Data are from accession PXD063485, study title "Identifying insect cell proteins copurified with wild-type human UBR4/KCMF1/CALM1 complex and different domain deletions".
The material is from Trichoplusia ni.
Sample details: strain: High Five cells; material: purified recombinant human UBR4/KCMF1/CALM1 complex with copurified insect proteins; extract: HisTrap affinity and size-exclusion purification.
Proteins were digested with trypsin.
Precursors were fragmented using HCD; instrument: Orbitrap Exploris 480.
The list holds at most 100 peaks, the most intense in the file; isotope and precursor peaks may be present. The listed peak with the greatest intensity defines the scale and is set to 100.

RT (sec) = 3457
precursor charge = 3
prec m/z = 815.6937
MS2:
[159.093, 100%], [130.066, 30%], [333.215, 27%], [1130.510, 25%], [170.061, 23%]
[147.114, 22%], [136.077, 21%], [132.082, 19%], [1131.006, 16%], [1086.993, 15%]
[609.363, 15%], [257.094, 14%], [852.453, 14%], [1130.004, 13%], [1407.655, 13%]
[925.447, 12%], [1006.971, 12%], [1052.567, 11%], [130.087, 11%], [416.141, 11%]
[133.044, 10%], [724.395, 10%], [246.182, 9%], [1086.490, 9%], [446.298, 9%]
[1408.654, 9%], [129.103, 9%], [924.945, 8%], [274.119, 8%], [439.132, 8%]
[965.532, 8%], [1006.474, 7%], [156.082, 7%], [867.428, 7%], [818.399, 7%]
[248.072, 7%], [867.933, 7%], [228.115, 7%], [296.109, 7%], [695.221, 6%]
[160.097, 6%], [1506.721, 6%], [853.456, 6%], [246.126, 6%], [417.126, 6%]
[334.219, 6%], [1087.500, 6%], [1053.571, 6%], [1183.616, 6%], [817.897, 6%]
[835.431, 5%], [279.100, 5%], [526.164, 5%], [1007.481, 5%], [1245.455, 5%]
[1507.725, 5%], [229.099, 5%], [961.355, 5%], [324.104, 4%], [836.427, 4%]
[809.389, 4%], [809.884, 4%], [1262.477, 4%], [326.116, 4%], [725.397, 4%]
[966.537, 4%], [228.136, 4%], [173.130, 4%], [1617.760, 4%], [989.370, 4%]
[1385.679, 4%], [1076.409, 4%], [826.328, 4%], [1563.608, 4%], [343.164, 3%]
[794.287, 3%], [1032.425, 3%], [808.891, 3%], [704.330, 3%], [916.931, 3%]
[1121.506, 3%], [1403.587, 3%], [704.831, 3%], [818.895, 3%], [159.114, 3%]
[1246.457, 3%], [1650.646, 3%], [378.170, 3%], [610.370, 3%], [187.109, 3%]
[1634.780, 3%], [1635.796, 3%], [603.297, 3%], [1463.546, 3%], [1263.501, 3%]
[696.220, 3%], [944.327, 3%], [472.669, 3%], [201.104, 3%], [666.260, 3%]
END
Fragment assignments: 129.103 -> y1-H2O, 130.087 -> y1-NH3, 133.044 -> imm C(cam), 136.077 -> imm Y, 147.114 -> y1, 159.093 -> imm W, 159.114 -> int. VS-CO, 160.097 -> imm W isotope, 187.109 -> int. VS, 228.136 -> int. VQ, 246.126 -> a2, 246.182 -> y2, 248.072 -> int. SC[Carbamidomethyl], 274.119 -> b2, 279.100 -> int. YD, 296.109 -> int. C[Carbamidomethyl]Y-CO, 324.104 -> int. C[Carbamidomethyl]Y, 333.215 -> y3, 334.219 -> y3 isotope, 343.164 -> int. DVQ, 378.170 -> int. YDV, 416.141 -> b3-H2O, 439.132 -> int. C[Carbamidomethyl]YD, 446.298 -> y4, 526.164 -> int. SC[Carbamidomethyl]YD, 609.363 -> y5, 610.370 -> y5 isotope, 704.330 -> y12²⁺, 704.831 -> y12²⁺ isotope, 724.395 -> y6, 725.397 -> y6 isotope, 808.891 -> y14-H2O²⁺, 809.389 -> y14-NH3²⁺, 809.884 -> y14-NH3²⁺ isotope, 817.897 -> y14²⁺, 818.399 -> y14²⁺ isotope, 818.895 -> y14²⁺ 2nd isotope, 835.431 -> y7-NH3, 836.427 -> y7-NH3 isotope, 852.453 -> y7, 853.456 -> y7 isotope, 867.428 -> y15²⁺, 867.933 -> y15²⁺ isotope, 924.945 -> y16²⁺, 925.447 -> y16²⁺ isotope, 965.532 -> y8, 966.537 -> y8 isotope, 1006.474 -> y17²⁺, 1006.971 -> y17²⁺ isotope, 1007.481 -> y17²⁺ 2nd isotope, 1052.567 -> y9, 1053.571 -> y9 isotope, 1086.490 -> y18²⁺, 1086.993 -> y18²⁺ isotope, 1087.500 -> y18²⁺ 2nd isotope, 1121.506 -> y19-NH3²⁺, 1130.004 -> y19²⁺, 1130.510 -> y19²⁺ isotope, 1131.006 -> y19²⁺ 2nd isotope, 1183.616 -> y10, 1245.455 -> b10-NH3, 1246.457 -> b10-NH3 isotope, 1262.477 -> b10, 1407.655 -> y12, 1408.654 -> y12 isotope, 1463.546 -> b12-NH3, 1506.721 -> y13, 1507.725 -> y13 isotope, 1617.760 -> y14-NH3, 1634.780 -> y14, 1635.796 -> y14 isotope
Candidates:
1. WSC[Carbamidomethyl]YDVQVSDMSLQDYISVK and a sodium ion in place of a proton (+21.982 Da), position not fixed by the fragments (fairly confident)